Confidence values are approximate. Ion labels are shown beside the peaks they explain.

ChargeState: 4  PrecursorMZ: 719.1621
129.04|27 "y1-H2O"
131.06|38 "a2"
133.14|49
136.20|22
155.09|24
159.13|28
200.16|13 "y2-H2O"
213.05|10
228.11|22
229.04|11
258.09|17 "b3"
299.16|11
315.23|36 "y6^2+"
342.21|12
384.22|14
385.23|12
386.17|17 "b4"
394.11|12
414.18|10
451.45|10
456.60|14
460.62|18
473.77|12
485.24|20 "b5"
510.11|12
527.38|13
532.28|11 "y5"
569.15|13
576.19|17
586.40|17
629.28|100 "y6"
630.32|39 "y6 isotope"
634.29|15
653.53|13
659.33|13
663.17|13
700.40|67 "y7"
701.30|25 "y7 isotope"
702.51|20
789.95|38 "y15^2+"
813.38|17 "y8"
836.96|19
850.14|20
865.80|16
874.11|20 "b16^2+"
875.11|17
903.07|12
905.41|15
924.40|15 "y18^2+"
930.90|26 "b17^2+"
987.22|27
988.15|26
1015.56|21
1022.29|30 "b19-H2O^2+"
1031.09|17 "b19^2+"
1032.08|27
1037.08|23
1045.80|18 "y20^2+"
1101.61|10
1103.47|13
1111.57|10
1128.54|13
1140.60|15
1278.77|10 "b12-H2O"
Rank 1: SAVQVWLKDGIVLSHLINSLAPNSIAK
Reliability: near certain, 99%
Mass error: +0.6 ppm; Matched intensity: 45%; Bond coverage: 12 of 26; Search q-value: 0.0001; Taxon: Xenopus laevis; Measured neutral mass: 2872.619 Da; Residues the ladder does not order: S1-V3, W6-L7, K8-D9, G10-V12, L13-L16, N18-S19, N23-K27

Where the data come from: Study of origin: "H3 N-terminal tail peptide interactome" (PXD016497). The sample was taken from Xenopus laevis. Recorded for this sample: material: egg extract; extract: biotinylated H3.3 N-terminal tail peptide pull-down, streptavidin beads. The peptides come from proteins digested with trypsin. The instrument in this experiment was Orbitrap Fusion; ions were fragmented by HCD. Fragment m/z values are accurate only to about 0.5.